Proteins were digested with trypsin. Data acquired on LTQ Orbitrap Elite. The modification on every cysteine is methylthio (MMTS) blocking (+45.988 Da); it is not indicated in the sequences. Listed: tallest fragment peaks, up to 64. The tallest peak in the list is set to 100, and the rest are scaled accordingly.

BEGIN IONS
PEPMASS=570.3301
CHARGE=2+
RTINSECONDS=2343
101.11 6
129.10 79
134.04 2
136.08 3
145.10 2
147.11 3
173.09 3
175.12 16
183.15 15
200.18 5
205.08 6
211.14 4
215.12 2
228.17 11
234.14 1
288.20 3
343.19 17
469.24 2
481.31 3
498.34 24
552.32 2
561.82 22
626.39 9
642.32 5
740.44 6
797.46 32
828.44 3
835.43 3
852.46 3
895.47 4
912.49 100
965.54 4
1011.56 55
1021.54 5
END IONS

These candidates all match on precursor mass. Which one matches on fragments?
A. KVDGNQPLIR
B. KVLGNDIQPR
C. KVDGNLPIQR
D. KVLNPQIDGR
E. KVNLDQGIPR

Best fit: A

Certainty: very strong, 99%
Ion assignments: y8+ at 912.49 | y9+ at 1011.56 | y7+ at 797.46 | y4+ at 498.34 | prec-NH3++ at 561.82 | y1+ at 175.12 | b2+ at 228.17 | a1+ at 101.11 | y6+ at 740.44 | b6+ at 642.32 | a2+ at 200.18 | b9+ at 965.54 | y8-NH3+ at 895.47 | b2-NH3+ at 211.14 | b8+ at 852.46 | y2+ at 288.20 | y4-NH3+ at 481.31 | b8-NH3+ at 835.43